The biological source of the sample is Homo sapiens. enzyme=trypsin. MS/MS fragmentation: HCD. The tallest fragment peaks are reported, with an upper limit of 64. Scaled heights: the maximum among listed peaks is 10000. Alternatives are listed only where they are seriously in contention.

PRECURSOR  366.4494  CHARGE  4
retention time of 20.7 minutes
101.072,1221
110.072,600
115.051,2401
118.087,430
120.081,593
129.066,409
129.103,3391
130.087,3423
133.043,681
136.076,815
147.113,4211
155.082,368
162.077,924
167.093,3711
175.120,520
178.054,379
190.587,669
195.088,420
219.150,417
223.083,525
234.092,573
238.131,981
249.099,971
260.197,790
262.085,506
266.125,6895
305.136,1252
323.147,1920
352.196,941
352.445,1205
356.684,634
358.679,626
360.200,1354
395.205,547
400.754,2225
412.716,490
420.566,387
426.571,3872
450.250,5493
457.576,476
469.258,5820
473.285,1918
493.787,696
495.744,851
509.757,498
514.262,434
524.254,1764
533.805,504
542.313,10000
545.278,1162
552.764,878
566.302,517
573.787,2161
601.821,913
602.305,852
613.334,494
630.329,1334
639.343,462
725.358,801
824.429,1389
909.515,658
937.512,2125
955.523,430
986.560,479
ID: GGAH[Carbamidomethyl]PGEGRVEVLK (low); or GGAHPGE[Carbamidomethyl]GRVEVLK (very low); or [Carbamidomethyl]-GGAHPGEGRVEVLK (very low)
Localization is not certain.
Peak identities (top candidate):
101.072,1221 int GA-28
110.072,600 imm. H
115.051,2401 b2
118.087,430 none
120.081,593 none
129.066,409 int GA
129.103,3391 y1-18
130.087,3423 y1-17
133.043,681 none
136.076,815 none
147.113,4211 y1
155.082,368 int PG
162.077,924 none
167.093,3711 none
175.120,520 none
178.054,379 none
190.587,669 b4^2
195.088,420 none
219.150,417 none
223.083,525 none
234.092,573 none
238.131,981 int AH[Carbamidomethyl]-28
249.099,971 none
260.197,790 y2
262.085,506 none
266.125,6895 int AH[Carbamidomethyl]
305.136,1252 none
323.147,1920 int GAH[Carbamidomethyl]
352.196,941 y13^4
352.445,1205 y13^4+i
356.684,634 none
358.679,626 none
360.200,1354 none
395.205,547 none
400.754,2225 y7^2
412.716,490 none
420.566,387 none
426.571,3872 y11^3
450.250,5493 y12^3
457.576,476 none
469.258,5820 y13^3
473.285,1918 none
493.787,696 y9^2
495.744,851 none
509.757,498 none
514.262,434 none
524.254,1764 none
533.805,504 none
542.313,10000 y10^2
545.278,1162 none
552.764,878 b11^2
566.302,517 none
573.787,2161 none
601.821,913 none
602.305,852 none
613.334,494 none
630.329,1334 none
639.343,462 none
725.358,801 none
824.429,1389 none
909.515,658 none
937.512,2125 none
955.523,430 none
986.560,479 y9